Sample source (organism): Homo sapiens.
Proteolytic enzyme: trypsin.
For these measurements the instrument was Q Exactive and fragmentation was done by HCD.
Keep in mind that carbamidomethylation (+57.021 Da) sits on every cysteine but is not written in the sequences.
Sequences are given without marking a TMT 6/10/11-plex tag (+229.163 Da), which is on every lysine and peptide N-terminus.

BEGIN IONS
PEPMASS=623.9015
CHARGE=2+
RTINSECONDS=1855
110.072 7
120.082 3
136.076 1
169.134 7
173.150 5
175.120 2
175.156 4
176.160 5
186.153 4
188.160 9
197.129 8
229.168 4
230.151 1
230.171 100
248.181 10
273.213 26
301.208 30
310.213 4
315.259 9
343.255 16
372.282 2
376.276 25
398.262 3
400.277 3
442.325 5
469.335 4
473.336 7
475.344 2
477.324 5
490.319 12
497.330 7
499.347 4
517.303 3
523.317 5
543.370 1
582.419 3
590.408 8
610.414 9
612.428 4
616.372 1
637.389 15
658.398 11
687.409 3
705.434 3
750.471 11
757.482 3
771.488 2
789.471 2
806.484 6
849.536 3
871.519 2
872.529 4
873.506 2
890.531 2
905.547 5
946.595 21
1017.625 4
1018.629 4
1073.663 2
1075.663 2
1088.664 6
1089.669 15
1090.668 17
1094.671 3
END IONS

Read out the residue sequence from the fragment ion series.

A precursor at m/z 623.9015 with charge 2+ means a neutral mass of 1245.788 Da.

y fragments, read from the C-terminus, starting with one water and one proton (19.018):
y1 376.276: +357.258 = K(+229.16)
y2 490.319: +114.043 = N
y3 637.389: +147.070 = F
y4 750.471: +113.082 = L/I
y5 849.536: +99.065 = V
y6 946.595: +97.059 = P
Taking the last y ion from MH+ leaves 300.20 = A with the terminal +229.16

Reading the b ions from the N-terminus, with a proton (1.007) as the start:
b1 301.208: +300.201 = A with the terminal +229.16
b2 398.262: +97.054 = P
b3 497.330: +99.068 = V
b4 610.414: +113.084 = L/I
b5 757.482: +147.068 = F
b6 871.519: +114.037 = N
The gap from the last b ion to the whole peptide (MH+, less water) is 357.27, which corresponds to K(+229.16)

The peptide comes out as APVLFNK, calculated mass 1245.785 Da. Telling L from I takes more than these masses.

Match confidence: 0.99
Ion assignments:
120.082 imm(F)
230.171 cleaved tag
273.213 a1
301.208 b1
310.213 int(PVL)
376.276 y1
398.262 b2
469.335 a3
490.319 y2
497.330 b3
582.419 a4
610.414 b4
637.389 y3
750.471 y4
757.482 b5
849.536 y5
871.519 b6
946.595 y6